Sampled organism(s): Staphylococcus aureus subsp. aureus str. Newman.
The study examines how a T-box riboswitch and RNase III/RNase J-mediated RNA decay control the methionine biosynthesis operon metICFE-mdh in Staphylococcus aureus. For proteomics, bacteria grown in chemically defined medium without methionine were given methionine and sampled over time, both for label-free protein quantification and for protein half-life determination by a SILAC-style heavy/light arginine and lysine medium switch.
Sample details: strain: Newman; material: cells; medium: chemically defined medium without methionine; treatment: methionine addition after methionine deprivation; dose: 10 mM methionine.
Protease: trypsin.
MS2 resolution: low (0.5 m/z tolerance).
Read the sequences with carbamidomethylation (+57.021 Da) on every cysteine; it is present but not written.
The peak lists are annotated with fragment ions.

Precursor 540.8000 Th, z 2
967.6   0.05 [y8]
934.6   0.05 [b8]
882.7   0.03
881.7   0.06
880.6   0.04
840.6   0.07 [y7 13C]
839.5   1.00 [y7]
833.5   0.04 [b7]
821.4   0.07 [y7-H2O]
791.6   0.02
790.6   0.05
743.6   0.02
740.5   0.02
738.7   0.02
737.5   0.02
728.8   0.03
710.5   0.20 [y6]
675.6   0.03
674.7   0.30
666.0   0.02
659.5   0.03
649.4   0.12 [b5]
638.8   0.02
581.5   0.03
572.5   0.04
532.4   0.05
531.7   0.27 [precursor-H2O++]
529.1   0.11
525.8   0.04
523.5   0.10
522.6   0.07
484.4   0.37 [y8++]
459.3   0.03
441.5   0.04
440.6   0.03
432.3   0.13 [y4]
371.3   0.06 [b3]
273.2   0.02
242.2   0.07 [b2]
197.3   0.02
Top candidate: IKEYDALTK
Reliability: 99%
Could also be: none in contention
Modified residues: none
Precursor mass error: -0.8 ppm
Backbone bonds with an ion: 6 of 8
From protein: Putative long chain fatty acid-CoA ligase VraA (NWMN_2506, A0A0H3KAL4)
Location: 137-145
Residues the ladder does not order: Y4-D5, A6-L7